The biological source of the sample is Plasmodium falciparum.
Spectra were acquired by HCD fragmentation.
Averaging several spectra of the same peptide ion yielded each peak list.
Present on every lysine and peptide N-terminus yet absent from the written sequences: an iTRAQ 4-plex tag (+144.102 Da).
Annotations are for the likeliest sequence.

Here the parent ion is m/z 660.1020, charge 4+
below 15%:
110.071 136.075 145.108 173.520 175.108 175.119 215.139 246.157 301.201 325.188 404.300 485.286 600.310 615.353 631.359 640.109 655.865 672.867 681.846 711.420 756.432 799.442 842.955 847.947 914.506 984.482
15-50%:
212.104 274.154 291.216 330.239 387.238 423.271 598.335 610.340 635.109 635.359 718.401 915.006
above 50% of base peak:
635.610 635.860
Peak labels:
145.108 → intact tag
175.119 → y1
212.104 → internal PN
246.157 → a1
274.154 → b1
325.188 → internal IPN
330.239 → y4 2+
387.238 → b2
423.271 → y6 2+
485.286 → internal PKD
598.335 → b4
600.310 → internal PKDD
615.353 → y10-H3PO4 2+
635.610 → prec-H3PO4 4+
635.860 → prec-H3PO4 4+ isotope
655.865 → b9 2+
672.867 → y11-H3PO4 2+
711.420 → b5
847.947 → b13-H3PO4 2+
915.006 → y14-H3PO4 2+
Sequence: EIPNIPKDDISS(+79.97)DADVIKR
Estimated probability: 50%
Other candidates: EIPNIPKDDIS(+79.97)SDADVIKR - 50%
Positional isomers that this scan does not fully resolve.